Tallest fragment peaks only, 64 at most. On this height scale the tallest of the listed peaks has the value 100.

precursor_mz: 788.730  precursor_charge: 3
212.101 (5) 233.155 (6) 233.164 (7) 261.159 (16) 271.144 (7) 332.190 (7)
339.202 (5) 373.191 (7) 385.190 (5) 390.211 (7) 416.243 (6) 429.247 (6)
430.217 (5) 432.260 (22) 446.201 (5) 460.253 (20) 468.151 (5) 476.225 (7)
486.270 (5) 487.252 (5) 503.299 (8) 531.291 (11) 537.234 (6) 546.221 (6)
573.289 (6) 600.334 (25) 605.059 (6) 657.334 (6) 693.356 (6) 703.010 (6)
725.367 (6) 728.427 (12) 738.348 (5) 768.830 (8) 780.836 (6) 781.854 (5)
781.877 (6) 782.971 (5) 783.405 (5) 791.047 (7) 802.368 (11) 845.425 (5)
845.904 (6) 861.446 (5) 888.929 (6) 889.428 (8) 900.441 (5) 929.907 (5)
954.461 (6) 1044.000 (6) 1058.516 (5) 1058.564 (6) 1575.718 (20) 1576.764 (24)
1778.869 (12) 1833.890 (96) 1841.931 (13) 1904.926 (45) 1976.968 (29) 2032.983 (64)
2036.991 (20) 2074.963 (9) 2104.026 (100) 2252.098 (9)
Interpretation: LFAGAAGSLETAM[Oxidation]AEAEKPEGAVK
Estimated confidence: probable, 90%
Modified residues: oxidation on M13 | Intensity explained: 59% | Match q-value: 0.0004 | From protein: Aminopeptidase (CCNA_02933, A0A0H3CBT6) | Position in protein: 274-297 | Taxon: Caulobacter vibrioides
Ion assignments:
y22: 2104.026
y18: 1833.890
y21: 2032.983
y19: 1904.926
y6: 600.334
y15: 1576.764
a5: 432.260
b5: 460.253
b2: 261.159
y7: 728.427
b6: 531.291
a6: 503.299
y17^2+i: 889.428
a2: 233.164
b8-H2O: 657.334
y8^2: 429.247
y17^2: 888.929
y22-NH3^2: 1044.000
y16^2: 845.425

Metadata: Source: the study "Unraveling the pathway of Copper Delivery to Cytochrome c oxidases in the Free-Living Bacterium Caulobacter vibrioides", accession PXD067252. The sample was taken from Caulobacter vibrioides NA1000. The sample: strain: NA1000; material: whole cells. The sample was digested using trypsin. Mass spectrometer: timsTOF Pro.